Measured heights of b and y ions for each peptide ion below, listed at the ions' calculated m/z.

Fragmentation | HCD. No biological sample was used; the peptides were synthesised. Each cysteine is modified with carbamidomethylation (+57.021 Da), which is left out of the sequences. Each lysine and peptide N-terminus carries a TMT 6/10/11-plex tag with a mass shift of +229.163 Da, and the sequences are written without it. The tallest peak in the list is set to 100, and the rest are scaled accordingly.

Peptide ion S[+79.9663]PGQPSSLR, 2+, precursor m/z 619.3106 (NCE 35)
-----
175.119:33 <y1>
288.203:5 <y2>
375.235:4 <y3>
397.169:90 <b1>
421.230:1 <y8++>
462.267:1 <y4>
551.243:6 <b3>
559.320:46 <y5>
679.301:30 <b4>
687.378:5 <y6>
744.400:5 <y7>
841.453:100 <y8>
-----

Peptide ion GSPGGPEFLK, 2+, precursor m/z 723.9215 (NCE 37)
-----
287.192:44 <b1>
374.224:100 <b2>
376.276:92 <y1>
431.765:3 <y5++>
471.276:2 <b3>
489.360:42 <y2>
528.298:27 <b4>
537.313:10 <y8++>
585.319:38 <b5>
636.428:50 <y3>
765.471:8 <y4>
811.415:49 <b7>
862.524:36 <y5>
919.545:31 <y6>
958.483:42 <b8>
976.567:24 <y7>
1071.567:24 <b9>
1073.619:75 <y8>
1160.651:12 <y9>
-----

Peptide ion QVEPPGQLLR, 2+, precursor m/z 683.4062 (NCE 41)
-----
175.119:39 <y1>
288.203:5 <y2>
358.229:65 <b1>
390.740:1 <y7++>
401.287:3 <y3>
457.297:31 <b2>
529.346:2 <y4>
586.340:73 <b3>
780.473:100 <y7>
837.467:9 <b6>
909.515:6 <y8>
965.525:9 <b7>
1008.584:11 <y9>
1078.609:2 <b8>
-----

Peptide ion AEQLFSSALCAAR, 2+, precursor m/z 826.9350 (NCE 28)
-----
175.119:67 <y1>
246.156:8 <y2>
301.207:72 <b1>
317.193:16 <y3>
430.250:100 <b2>
477.224:17 <y4>
558.308:74 <b3>
590.308:11 <y5>
661.345:11 <y6>
671.393:74 <b4>
748.377:21 <y7>
835.409:56 <y8>
905.493:21 <b6>
982.477:67 <y9>
992.525:12 <b7>
1063.562:28 <b8>
1095.562:33 <y10>
1176.646:24 <b9>
1223.620:44 <y11>
1336.677:9 <b10>
1352.663:30 <y12>
1407.714:7 <b11>
1478.751:17 <b12>
-----

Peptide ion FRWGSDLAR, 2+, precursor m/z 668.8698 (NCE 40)
-----
175.119:100 <y1>
246.156:8 <y2>
359.240:80 <y3>
377.239:9 <b1>
474.267:3 <y4>
480.754:5 <y8++>
489.753:60 <b6++>
533.340:10 <b2>
546.295:5 <b7++>
581.814:8 <b8++>
618.321:9 <y6>
804.400:19 <y7>
863.473:6 <b5>
960.501:6 <y8>
978.500:56 <b6>
1091.583:9 <b7>
-----